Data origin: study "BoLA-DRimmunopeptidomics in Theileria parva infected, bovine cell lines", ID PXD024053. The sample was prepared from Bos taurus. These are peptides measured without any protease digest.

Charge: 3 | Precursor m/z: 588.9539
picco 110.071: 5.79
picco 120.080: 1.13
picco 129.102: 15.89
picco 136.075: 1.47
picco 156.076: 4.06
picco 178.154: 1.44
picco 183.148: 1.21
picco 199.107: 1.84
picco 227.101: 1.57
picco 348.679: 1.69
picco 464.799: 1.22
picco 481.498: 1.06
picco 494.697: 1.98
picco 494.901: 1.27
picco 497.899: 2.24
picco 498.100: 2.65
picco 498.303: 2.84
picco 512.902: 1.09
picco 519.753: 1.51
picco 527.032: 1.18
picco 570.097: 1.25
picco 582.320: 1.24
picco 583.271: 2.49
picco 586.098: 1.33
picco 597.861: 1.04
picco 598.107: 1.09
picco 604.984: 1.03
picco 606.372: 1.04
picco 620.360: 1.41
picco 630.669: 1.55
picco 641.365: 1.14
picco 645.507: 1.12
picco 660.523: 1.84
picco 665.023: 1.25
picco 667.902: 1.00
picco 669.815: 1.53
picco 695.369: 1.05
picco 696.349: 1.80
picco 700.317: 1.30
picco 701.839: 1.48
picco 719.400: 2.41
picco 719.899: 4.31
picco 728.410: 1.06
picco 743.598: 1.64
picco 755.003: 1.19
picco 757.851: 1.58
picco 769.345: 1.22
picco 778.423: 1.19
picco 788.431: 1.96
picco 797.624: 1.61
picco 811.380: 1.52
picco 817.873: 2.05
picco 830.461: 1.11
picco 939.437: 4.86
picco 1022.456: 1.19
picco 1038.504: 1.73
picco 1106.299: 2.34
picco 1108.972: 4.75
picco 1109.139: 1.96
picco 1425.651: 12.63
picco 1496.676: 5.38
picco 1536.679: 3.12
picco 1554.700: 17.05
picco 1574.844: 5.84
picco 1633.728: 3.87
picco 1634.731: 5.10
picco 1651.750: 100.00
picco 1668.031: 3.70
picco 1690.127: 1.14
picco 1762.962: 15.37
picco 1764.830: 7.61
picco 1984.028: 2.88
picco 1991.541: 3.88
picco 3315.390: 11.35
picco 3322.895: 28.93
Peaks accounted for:
156.076,y1 +H
696.349,y6
348.679,y6++
811.380,y7 +D
939.437,y8 +Q
1038.504,y9 +V
519.753,y9++
669.815,y11++ +YH
1425.651,y12 +S
1554.700,y13 +E
1651.750,y14 +P
1536.679,y13-H2O
769.345,y13-NH3++
1633.728,y14-H2O
1634.731,y14-NH3
817.873,y14-NH3++
183.148,a2
583.271,p-NH3+++
1764.830,p
199.107,internal PE-CO
227.101,internal PE
110.071,Imm-H
136.075,Imm-Y
Leading candidate: IPESYHVQDNGRNVH
P(correct): 99%
Modified residues: none | Formula: C75H113N25O25 | Calculated monoisotopic mass: 1763.8339 Da | Error: +3.4 ppm | Intensity explained: 53% | Cleavages seen: 9 of 14 | Organism: Bos taurus | Precursor neutral mass: 1763.840 Da